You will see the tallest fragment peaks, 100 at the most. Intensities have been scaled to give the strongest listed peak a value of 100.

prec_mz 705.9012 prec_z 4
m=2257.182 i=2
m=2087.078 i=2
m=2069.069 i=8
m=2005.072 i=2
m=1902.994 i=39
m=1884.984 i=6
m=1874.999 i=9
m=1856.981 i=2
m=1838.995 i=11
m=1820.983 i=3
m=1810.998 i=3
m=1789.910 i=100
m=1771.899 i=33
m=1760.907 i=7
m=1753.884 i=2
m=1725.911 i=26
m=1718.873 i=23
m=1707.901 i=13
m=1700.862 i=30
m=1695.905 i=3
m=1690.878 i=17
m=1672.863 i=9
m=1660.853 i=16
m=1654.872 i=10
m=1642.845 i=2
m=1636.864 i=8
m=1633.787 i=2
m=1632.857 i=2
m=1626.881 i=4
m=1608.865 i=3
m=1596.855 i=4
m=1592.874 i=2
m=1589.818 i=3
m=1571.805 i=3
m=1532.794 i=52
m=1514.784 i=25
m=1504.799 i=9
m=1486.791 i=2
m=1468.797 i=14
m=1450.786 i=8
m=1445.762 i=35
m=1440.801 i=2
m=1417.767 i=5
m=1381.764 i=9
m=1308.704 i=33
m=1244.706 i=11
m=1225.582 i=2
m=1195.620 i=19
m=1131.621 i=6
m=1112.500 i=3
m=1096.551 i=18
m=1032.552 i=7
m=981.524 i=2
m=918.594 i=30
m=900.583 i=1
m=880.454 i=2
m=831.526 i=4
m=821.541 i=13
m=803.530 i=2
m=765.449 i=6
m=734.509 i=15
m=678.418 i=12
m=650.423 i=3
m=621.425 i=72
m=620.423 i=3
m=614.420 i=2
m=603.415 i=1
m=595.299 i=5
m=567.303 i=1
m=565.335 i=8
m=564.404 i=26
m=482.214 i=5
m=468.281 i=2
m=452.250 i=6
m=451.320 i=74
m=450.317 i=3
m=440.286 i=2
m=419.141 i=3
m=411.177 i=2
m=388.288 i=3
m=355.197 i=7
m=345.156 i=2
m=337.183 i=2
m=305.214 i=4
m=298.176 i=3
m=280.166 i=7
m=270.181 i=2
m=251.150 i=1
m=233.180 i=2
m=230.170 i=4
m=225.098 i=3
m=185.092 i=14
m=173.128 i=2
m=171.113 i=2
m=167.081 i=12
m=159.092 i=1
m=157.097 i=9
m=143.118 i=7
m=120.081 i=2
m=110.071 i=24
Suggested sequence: [TMTpro]-M[Oxidation]LISSEDVLHSWAIPSLGLK[TMTpro], confident, 99%
Elemental formula: C116[13C]14H212N26[15N]4O36S | Calculated mass: 2819.5752 Da | Precursor mass error: +0.2 ppm | Bonds covered: 18 of 19 | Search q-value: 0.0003 | Residues whose order the peaks leave open: S5-E6
Assignments:
| m/z | ion |
|---|---|
| 451.320 | y1 |
| 564.404 | y2 |
| 621.425 | y3 |
| 734.509 | y4 |
| 821.541 | y5 |
| 918.594 | y6 |
| 452.250 | b1 |
| 565.335 | b2 |
| 678.418 | b3 |
| 765.449 | b4 |
| 981.524 | b6 |
| 1096.551 | b7 |
| 1195.620 | b8 |
| 1308.704 | b9 |
| 1445.762 | b10 |
| 1532.794 | b11 |
| 1718.873 | b12 |
| 1789.910 | b13 |
| 1902.994 | b14 |
| 2087.078 | b16 |
| 2257.182 | b18 |
| 603.415 | y3-H2O |
| 803.530 | y5-H2O |
| 900.583 | y6-H2O |
| 614.420 | b3-CH4SO |
| 1032.552 | b7-CH4SO |
| 1131.621 | b8-CH4SO |
| 1244.706 | b9-CH4SO |
| 1381.764 | b10-CH4SO |
| 1468.797 | b11-CH4SO |
| 1514.784 | b11-H2O |
| 1654.872 | b12-CH4SO |
| 1700.862 | b12-H2O |
| 1725.911 | b13-CH4SO |
| 1771.899 | b13-H2O |
| 1838.995 | b14-CH4SO |
| 1884.984 | b14-H2O |
| 2069.069 | b16-H2O |
| 650.423 | a3 |
| 1417.767 | a10 |
| 1504.799 | a11 |
| 1690.878 | a12 |
| 1874.999 | a14 |
| 143.118 | LG-CO internal |
| 157.097 | PS-CO internal |
| 167.081 | PS-H2O internal |
| 171.113 | LG internal |
| 185.092 | PS internal |
| 225.098 | HS internal |
| 251.150 | LH internal |
| 280.166 | IPS-H2O internal |
| 298.176 | IPS internal |
| 345.156 | SWA internal |
| 355.197 | PSLG internal |
| 411.177 | HSW internal |
| 419.141 | SSED internal |
| 468.281 | PSLGL internal |
| 482.214 | HSWA internal |
| 110.071 | Imm-H |
| 159.092 | Imm-W |
| 305.214 | intact tag |

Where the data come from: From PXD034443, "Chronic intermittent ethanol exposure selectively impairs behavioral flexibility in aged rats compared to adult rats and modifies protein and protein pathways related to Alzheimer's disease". Taxon: Rattus norvegicus. Conditions of this sample: material: hippocampus; time: aged (70 weeks old at start); tmt mix: ethanol gavage and water gavage rats; fraction: 15. The enzyme used for digestion was trypsin. Measurements were performed with Q Exactive HF as the instrument.